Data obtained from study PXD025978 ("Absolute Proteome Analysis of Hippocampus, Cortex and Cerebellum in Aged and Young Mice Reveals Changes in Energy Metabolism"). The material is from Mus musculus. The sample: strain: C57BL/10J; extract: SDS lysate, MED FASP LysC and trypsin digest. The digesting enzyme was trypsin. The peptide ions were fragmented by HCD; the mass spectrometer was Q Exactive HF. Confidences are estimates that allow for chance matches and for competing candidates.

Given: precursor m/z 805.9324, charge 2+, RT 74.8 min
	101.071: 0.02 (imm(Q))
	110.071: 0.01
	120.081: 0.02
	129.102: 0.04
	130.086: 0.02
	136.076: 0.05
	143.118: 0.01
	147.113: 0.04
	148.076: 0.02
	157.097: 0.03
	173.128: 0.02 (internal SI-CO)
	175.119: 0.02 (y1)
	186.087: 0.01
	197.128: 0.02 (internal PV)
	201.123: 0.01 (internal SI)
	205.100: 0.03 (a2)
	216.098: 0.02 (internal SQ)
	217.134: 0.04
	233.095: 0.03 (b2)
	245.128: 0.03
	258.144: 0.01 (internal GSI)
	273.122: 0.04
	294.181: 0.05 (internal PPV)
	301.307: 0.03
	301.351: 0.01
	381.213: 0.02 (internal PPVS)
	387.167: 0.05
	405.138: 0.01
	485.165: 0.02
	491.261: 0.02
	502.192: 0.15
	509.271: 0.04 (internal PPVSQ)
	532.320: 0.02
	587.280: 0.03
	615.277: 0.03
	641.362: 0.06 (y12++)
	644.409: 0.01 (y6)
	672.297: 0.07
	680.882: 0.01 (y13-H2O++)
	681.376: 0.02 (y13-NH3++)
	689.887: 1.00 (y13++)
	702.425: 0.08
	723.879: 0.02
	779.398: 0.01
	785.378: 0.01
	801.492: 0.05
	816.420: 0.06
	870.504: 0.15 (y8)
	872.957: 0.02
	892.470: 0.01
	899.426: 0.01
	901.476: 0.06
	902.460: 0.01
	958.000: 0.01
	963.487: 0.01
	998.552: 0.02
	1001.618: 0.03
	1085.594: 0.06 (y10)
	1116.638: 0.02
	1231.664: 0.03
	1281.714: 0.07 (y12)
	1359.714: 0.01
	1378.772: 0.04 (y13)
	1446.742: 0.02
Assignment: TMPPVSQPEGSIVLR, 99%
Mods: none
Elemental formula: C70H119N19O22S
Calculated monoisotopic mass: 1609.8498 Da
Explained intensity: 56%
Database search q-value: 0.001
Species: Mus musculus
Neutral mass: 1609.850 Da
Residues the ladder does not order: T1-M2, P4-V5, S6-Q7, P8-E9, G10-L14